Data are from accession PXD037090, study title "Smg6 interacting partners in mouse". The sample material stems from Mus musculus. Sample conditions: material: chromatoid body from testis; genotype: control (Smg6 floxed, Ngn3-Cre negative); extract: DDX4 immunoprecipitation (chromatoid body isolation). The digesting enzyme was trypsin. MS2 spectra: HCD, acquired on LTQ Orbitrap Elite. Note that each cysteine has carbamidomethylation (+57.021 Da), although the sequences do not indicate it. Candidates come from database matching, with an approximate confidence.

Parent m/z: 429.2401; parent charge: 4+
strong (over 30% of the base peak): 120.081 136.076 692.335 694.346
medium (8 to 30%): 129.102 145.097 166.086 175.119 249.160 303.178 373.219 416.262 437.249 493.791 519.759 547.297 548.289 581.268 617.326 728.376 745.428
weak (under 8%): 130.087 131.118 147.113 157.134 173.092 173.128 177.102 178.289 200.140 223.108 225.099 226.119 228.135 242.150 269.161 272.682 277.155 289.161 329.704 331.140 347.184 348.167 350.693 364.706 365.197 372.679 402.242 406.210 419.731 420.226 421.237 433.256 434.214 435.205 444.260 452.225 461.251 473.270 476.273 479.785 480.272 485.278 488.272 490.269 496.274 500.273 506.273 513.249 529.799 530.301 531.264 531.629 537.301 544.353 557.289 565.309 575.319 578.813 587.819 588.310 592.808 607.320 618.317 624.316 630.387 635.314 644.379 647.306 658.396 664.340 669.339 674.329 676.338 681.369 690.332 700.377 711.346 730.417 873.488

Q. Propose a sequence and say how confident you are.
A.
* NIHSLYLQSNKIQR, 99%

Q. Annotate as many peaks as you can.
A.
ion	m/z
y1	175.12
y2	303.18
y3	416.26
y4	544.35
y4²⁺	272.68
y5	658.40
y5²⁺	329.70
y6	745.43
y6²⁺	373.22
y7	873.49
y7²⁺	437.25
y8²⁺	493.79
y9²⁺	575.32
y12³⁺	496.27
b2	228.14
b3	365.20
b4	452.23
b5	565.31
b6	728.38
b7²⁺	421.24
y6-NH3²⁺	364.71
y8-NH3²⁺	485.28
b3-H2O	347.18
b3-NH3	348.17
b4-H2O	434.21
b4-NH3	435.21
b5-H2O	547.30
b5-NH3	548.29
b6-NH3	711.35
a2	200.14
a6	700.38
int. HS	225.10
int. LQ	242.15
int. LY-CO	249.16
int. LY	277.16
imm. Y	136.08

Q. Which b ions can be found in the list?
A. b2, b3, b4, b5, b6 and b7.

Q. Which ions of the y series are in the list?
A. y1, y2, y3, y4, y5, y6, y7, y8, y9 and y12.

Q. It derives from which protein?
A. Leucine-rich repeat-containing protein 46 (Lrrc46, Q9DAP0), residues 71 to 84.